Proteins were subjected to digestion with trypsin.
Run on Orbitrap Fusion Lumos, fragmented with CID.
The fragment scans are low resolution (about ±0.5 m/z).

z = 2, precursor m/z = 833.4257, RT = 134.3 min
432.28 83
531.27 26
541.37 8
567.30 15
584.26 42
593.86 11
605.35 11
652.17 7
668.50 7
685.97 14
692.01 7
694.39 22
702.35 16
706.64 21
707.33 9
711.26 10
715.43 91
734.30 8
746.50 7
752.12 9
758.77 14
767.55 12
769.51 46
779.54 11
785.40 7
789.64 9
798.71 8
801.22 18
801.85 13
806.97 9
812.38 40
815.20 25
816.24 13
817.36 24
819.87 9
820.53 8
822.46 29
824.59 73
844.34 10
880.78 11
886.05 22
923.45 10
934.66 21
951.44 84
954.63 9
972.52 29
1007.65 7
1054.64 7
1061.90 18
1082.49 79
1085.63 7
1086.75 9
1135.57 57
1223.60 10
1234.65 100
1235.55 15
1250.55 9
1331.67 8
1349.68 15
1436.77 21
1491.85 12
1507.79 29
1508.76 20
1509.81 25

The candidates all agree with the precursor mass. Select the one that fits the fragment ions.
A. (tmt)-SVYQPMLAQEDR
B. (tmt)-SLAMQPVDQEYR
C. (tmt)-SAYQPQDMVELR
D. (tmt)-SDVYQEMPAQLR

D - (tmt)-SDVYQEMPAQLR. b and y ion matches: 4 for A, 2 for B, 2 for C and 15 for D.

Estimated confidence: 0.99
Ion assignments:
432.28: b2
531.27: b3
567.30: y5-NH3
584.26: y5
694.39: b4
715.43: y6
822.46: b5
824.59: parent-H2O 2+
844.34: y7
923.45: a6
951.44: b6
972.52: y8
1054.64: a7
1082.49: b7
1135.57: y9
1234.65: y10
1235.55: y10 iso1
1250.55: b9
1331.67: y11-H2O
1349.68: y11
1491.85: b11